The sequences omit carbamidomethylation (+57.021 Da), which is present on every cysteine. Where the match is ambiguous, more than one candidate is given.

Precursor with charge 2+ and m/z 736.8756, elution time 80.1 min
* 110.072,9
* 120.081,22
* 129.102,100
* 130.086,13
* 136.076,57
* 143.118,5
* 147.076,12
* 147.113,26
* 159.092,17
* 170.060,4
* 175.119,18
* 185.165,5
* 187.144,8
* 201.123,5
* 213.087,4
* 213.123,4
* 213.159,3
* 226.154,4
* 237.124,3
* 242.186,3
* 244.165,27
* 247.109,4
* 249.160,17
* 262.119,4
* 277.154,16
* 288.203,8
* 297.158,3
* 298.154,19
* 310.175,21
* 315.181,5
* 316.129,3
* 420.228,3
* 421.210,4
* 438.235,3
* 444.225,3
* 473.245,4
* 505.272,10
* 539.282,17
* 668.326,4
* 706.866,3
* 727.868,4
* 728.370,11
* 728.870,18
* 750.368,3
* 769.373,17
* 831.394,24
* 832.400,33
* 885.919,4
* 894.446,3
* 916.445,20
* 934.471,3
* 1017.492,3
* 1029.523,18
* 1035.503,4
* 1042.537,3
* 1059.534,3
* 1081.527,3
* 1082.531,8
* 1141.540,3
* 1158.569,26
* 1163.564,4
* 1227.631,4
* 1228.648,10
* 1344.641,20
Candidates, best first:
- KWELFTETQYK, probability 0.99
Elemental formula: C70H101N15O20
Error: +1.3 ppm
Share of listed intensity explained: 62%
Cleavages seen: 10 of 10
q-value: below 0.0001
From protein: Uncharacterized protein (NEMVEDRAFT_v1g206996, A7S577)
Location: 135-145
Species: Nematostella vectensis
Order not shown by the fragments: none
Marked peaks: {"imm(F)": 120.081, "y1-H2O": 129.102, "y1-NH3": 130.086, "imm(Y)": 136.076, "y1": 147.113, "imm(W)": 159.092, "b2-NH3": 298.154, "y2": 310.175, "b2": 315.181, "int WE": 316.129, "y3-NH3": 421.210, "y3": 438.235, "b3": 444.225, "y4": 539.282, "y5": 668.326, "p-H2O++": 727.868, "p-NH3++": 728.370, "p-NH3++ M+1": 728.870, "y6": 769.373, "y7": 916.445, "b7": 934.471, "b8-H2O": 1017.492, "y8": 1029.523, "b8": 1035.503, "y9-NH3": 1141.540, "y9": 1158.569, "b9": 1163.564, "y10": 1344.641}

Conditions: The sample material stems from Nematostella vectensis. The peptides result from digestion with trypsin. Fragmentation: HCD; instrument: Q Exactive.